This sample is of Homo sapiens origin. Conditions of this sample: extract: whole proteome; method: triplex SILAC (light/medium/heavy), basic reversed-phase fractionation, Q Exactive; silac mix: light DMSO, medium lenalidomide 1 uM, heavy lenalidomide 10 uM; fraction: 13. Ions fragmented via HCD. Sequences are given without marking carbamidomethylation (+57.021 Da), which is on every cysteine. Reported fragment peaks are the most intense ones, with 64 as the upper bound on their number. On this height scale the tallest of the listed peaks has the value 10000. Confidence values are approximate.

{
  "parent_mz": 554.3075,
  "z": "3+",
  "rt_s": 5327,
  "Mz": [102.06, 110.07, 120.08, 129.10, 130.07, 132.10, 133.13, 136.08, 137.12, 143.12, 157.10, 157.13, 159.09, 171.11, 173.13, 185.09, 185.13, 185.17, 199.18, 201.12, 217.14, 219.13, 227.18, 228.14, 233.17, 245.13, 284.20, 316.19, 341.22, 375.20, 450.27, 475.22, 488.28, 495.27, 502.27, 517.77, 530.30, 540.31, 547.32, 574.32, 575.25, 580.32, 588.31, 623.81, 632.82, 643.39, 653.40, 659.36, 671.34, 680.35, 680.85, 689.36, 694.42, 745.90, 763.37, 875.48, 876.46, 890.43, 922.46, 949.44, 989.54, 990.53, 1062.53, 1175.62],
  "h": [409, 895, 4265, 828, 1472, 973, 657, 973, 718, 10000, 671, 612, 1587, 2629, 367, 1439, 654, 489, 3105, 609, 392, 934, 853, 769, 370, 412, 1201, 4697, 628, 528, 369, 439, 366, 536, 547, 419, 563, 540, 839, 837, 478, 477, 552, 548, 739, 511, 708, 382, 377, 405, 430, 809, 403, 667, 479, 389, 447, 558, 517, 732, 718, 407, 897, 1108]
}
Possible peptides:
#1 GLLINFIHHNWPSL: 0.99
PTMs: none
Formula: C80H117N21O18
Theoretical neutral mass: 1659.8885 Da
Matched intensity: 65%
Bonds covered: 8 of 13
Fragment annotation: 110.07 [imm(H)], 120.08 [imm(F)], 132.10 [y1], 143.12 [a2], 157.10 [internal-PS-28], 159.09 [imm(W)], 171.11 [b2], 185.09 [internal-PS], 199.18 [internal-LL-28], 201.12 [y2-18], 219.13 [y2], 227.18 [internal-LL], 228.14 [internal-IN], 284.20 [b3], 316.19 [y3], 341.22 [internal-LIN], 375.20 [internal-INF], 488.28 [internal-LINF], 502.27 [y4], 575.25 [internal-HHNW], 623.81 [y10-18^2], 632.82 [y10^2], 680.35 [y11-18^2], 680.85 [y11-17^2], 689.36 [y11^2], 745.90 [y12^2], 890.43 [y7]